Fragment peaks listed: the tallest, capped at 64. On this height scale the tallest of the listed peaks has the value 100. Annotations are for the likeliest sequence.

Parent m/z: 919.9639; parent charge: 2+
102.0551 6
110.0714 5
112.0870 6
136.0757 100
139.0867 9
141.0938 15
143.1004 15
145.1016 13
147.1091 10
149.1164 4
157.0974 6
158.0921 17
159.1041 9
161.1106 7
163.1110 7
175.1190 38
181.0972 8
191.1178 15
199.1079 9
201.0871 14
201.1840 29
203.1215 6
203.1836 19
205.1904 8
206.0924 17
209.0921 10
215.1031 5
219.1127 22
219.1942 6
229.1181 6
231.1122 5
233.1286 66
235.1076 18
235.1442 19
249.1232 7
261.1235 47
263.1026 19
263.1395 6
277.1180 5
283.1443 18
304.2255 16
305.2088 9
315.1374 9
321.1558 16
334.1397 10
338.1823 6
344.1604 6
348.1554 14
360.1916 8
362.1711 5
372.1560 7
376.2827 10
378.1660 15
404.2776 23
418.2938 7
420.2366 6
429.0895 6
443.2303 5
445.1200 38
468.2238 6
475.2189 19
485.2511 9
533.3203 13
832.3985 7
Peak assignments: 102.06 = imm E, 112.09 = imm R-17, 136.08 = imm Y, 158.09 = y1-17, 175.12 = y1, 305.21 = intact tag, 321.16 = y2-17, 334.14 = int. DFA, 338.18 = y2, 348.16 = int. FAE, 360.19 = int. PYV, 362.17 = int. VDF, 376.28 = a1, 378.17 = int. YVD, 404.28 = b1, 468.22 = y3-17, 475.22 = int. PYVD, 485.25 = y3, 533.32 = b2, 832.40 = y6
First choice: [+304.2054]-VEPYVDFAEFYR
Probability correct: 99%
Formula: C81[13C]7H123N18[15N]O24; Mass error: -3.3 ppm; Intensity explained: 37%; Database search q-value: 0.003; Precursor neutral mass: 1837.913 Da

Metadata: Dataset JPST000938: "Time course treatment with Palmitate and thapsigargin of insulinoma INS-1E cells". The sample was obtained from Rattus rattus. Recorded for this sample: material: INS-1E insulinoma cells; strain: INS-1E. Digestion protease: trypsin. Run on LTQ Orbitrap Velos, fragmented with HCD.